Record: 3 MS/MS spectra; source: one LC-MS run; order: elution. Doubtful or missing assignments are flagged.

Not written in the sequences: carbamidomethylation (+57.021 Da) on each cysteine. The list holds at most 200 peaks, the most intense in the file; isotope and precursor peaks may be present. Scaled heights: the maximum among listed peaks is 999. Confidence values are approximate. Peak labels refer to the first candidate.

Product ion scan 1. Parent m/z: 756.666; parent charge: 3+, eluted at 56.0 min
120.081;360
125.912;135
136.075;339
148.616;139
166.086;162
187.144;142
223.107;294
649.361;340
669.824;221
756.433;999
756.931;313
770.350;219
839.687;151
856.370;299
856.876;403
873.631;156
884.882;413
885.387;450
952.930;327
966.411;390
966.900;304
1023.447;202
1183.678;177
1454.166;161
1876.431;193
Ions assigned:
  166.086 y1 +F
  223.107 y2 +G
  669.824 b15++
  770.350 b18++ +GGS
  856.370 b20++ +GD
  884.882 b21++ +G
  966.411 b22++ +Y
  1023.447 b23++ +N
  120.081 imm F
  136.075 imm Y
  856.876 b20++ isotope
  885.387 b21++ isotope
Proposed sequence: SGR(+28.03)GGFGGSRGGGGYGGSGDGYNGF
Certainty: 15%
Lower-ranked matches: SGRGGFGGSR(+28.03)GGGGYGGSGDGYNGF 15%; something unlisted 70%
The doubt is over which residue is modified.

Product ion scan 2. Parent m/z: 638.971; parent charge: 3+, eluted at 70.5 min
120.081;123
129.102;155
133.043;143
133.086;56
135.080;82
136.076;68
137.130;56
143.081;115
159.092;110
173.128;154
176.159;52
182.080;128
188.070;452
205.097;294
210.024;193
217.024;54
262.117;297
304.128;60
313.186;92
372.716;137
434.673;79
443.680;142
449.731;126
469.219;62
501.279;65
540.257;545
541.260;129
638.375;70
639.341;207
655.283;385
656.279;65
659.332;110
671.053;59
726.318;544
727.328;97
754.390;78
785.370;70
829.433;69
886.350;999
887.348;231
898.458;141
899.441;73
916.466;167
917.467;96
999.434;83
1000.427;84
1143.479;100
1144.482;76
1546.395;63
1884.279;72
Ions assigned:
  182.080 y1 +Y
  469.219 y3 +RM
  540.257 y4 +A
  655.283 y5 +D
  726.318 y6 +A
  886.350 y7 +C
  443.680 y7++
  999.434 y8 +L
  1143.479 y10 +GS
  313.186 b3 +PSK
  659.332 b7
  829.433 b9 +IG
  916.466 b10 +S
  262.117 y4-NH3++
  434.673 y7-H2O++
  898.458 b10-H2O
  899.441 b10-NH3
  449.731 b10-H2O++
  133.043 imm C(cam)
  136.076 imm Y
  541.260 y4 isotope
  727.328 y6 isotope
  887.348 y7 isotope
  917.467 b10 isotope
  1144.482 y10 isotope
Proposed sequence: PSKTSASIGSLCADARMY
Certainty: 99%
Monoisotopic mass: 1913.8975 Da | Stretches of unproven order: P1-K3, T4-S7, R16-M17

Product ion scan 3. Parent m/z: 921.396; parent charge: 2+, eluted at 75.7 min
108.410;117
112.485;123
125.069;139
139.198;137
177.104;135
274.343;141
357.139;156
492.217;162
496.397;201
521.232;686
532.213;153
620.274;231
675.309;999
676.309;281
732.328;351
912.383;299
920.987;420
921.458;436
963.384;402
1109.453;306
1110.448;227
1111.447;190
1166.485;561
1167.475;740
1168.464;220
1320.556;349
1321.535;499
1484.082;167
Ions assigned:
  521.232 y5
  675.309 y7 +PG
  732.328 y8 +G
  620.274 b6
  963.384 b11
  1167.475 b13 +FG
  1321.535 b15 +PG
  177.104 a2
  912.383 prec-H2O++
  676.309 y7 isotope
Proposed sequence: GFGDSRGGGGN(+0.98)FGPGPGSNF
Certainty: 80%
Lower-ranked matches: something unlisted 20%

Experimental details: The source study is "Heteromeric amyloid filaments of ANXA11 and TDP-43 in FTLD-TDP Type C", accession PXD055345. The origin of the sample is Homo sapiens. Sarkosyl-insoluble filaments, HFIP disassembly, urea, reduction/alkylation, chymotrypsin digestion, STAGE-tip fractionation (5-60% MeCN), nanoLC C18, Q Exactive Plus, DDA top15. The sample: material: prefrontal cortex, sarkosyl-insoluble filament extract; clinical group: FTLD-TDP type C; extract: sarkosyl-insoluble, chymotrypsin digest; fraction: 5. The sample was digested using chymotrypsin. For these measurements the instrument was Q Exactive Plus and fragmentation was done by HCD.